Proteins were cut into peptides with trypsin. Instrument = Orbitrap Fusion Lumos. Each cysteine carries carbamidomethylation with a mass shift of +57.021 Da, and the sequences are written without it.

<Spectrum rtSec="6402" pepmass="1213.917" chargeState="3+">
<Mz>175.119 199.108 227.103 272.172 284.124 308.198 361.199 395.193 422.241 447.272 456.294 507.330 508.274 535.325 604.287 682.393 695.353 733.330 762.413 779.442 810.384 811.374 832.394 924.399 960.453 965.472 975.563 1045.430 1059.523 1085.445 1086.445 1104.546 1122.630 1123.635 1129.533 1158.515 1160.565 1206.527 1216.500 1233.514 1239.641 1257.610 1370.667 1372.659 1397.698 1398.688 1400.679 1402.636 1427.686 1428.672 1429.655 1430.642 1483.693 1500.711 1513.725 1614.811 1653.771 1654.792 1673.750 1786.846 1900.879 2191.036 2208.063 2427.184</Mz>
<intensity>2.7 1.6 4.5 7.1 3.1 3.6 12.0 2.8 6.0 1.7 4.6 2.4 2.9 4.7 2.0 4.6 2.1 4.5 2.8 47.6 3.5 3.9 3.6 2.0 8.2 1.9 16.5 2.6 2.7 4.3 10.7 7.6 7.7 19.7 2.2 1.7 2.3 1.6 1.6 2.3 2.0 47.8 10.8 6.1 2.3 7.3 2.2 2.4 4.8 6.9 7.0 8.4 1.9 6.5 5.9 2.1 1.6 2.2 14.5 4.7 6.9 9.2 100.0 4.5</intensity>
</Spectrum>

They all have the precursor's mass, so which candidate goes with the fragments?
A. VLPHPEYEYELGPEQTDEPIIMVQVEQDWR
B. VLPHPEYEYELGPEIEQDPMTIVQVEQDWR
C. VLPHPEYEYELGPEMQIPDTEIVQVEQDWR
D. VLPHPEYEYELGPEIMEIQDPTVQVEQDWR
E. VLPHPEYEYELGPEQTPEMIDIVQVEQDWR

D, that is, VLPHPEYEYELGPEIMEIQDPTVQVEQDWR.

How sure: 0.99
Labelled peaks:
  175.119 y1
  284.124 int. GPE
  361.199 y2
  447.272 b4
  604.287 y4
  733.330 y5
  832.394 y6
  960.453 y7
  965.472 b8
  1059.523 y8
  1160.565 y9
  1257.610 y10
  1370.667 b11
  1372.659 y11
  1402.636 y23^2
  1427.686 b12
  1483.693 y12-17
  1500.711 y12
  1653.771 b14